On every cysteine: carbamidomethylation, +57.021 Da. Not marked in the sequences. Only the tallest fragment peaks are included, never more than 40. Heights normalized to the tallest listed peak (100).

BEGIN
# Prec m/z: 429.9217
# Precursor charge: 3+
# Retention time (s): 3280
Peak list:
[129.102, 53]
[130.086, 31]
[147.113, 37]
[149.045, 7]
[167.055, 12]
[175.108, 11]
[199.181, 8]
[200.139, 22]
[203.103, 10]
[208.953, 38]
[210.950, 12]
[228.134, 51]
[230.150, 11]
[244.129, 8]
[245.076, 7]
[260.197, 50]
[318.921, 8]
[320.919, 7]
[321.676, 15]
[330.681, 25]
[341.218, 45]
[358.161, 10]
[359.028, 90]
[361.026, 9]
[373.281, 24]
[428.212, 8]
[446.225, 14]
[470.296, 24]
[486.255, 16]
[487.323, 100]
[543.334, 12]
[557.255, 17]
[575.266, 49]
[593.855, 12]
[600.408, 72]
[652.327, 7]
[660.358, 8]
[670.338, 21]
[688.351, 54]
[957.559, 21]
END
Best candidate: TTKDELLNLLK
Probability correct: 0.99
Theoretical neutral mass: 1286.7446 Da
Precursor mass error: -1.0 ppm
Matched intensity: 77%
Protein's organism: Homo sapiens
Measured neutral mass: 1286.743 Da
Residues the ladder does not order: none
Peak labels:
- y1, 147.113
- y2, 260.197
- y3, 373.281
- y4, 487.323
- y5, 600.408
- y8, 957.559
- y9 2+, 543.334
- y10 2+, 593.855
- b2, 203.103
- b4, 446.225
- b5, 575.266
- b6, 688.351
- y1-H2O, 129.102
- y1-NH3, 130.086
- y4-NH3, 470.296
- b4-H2O, 428.212
- b5-H2O, 557.255
- b6-H2O, 670.338
- a2, 175.108
- a6, 660.358
- int LN-CO, 200.139
- int LN, 228.134
- int TK, 230.150
- int KD, 244.129
- int DE, 245.076
- int LLN, 341.218
- int DEL, 358.161
- int KDEL, 486.255

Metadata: organism=Homo sapiens. The proteins had been digested by trypsin. Which fragmentation method? HCD.